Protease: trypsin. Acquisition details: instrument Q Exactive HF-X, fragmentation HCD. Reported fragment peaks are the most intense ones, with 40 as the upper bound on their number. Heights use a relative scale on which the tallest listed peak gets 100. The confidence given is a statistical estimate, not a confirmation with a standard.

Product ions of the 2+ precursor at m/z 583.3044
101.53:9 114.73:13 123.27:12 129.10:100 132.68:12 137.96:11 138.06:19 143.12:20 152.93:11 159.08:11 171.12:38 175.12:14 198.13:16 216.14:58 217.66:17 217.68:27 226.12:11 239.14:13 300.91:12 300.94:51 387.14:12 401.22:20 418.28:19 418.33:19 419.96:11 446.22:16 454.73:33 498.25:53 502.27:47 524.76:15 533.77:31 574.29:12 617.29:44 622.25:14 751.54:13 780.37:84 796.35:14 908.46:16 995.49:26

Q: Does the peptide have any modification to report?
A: Nope.

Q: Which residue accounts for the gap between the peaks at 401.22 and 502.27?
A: Taking the difference yields 101.05, in agreement with threonine (T), residue mass 101.05.

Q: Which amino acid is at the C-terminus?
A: Arginine, i.e. R.

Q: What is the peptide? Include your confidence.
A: {"VASKYDTPER": 0.99}

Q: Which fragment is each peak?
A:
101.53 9 unassigned
114.73 13 unassigned
123.27 12 unassigned
129.10 100 unassigned
132.68 12 unassigned
137.96 11 unassigned
138.06 19 unassigned
143.12 20 a2
152.93 11 unassigned
159.08 11 unassigned
171.12 38 b2
175.12 14 y1
198.13 16 internal-SK-H2O
216.14 58 internal-SK
217.66 17 unassigned
217.68 27 unassigned
226.12 11 unassigned
239.14 13 unassigned
300.91 12 unassigned
300.94 51 unassigned
387.14 12 unassigned
401.22 20 y3
418.28 19 unassigned
418.33 19 unassigned
419.96 11 unassigned
446.22 16 y7-NH3 2+
454.73 33 y7 2+
498.25 53 y8 2+
502.27 47 y4
524.76 15 y9-H2O 2+
533.77 31 y9 2+
574.29 12 unassigned
617.29 44 y5
622.25 14 unassigned
751.54 13 unassigned
780.37 84 y6
796.35 14 unassigned
908.46 16 y7
995.49 26 y8

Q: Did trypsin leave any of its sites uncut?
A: 1, namely after K4.